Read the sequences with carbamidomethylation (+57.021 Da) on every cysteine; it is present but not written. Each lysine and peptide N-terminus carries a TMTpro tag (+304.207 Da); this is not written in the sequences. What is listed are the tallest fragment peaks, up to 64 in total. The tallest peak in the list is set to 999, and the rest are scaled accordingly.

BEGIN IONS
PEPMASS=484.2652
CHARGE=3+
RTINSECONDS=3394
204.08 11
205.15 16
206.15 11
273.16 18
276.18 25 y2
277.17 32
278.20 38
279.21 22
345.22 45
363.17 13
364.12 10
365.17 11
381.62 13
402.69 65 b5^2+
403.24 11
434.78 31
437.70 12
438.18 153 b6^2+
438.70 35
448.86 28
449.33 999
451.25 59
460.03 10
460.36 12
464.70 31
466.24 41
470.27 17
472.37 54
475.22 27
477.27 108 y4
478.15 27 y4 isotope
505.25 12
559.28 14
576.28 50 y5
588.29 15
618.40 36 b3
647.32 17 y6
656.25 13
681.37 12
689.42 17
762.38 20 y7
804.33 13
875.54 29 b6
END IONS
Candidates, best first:
1. AELADAVNSTR, 0.99
Modifications: only the fixed ones
Calculated monoisotopic mass: 1449.7748 Da
Share of listed intensity explained: 24%
Bonds covered: 6 of 10

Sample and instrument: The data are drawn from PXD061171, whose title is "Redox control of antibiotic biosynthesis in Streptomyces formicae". Organism of origin: Streptomyces formicae. Sample details: material: whole-cell biomass; medium: SFM agar; time: 5 days growth. The sample was digested using trypsin. Recorded with CID fragmentation (instrument: Orbitrap Eclipse). MS2 resolution: low (0.5 m/z tolerance).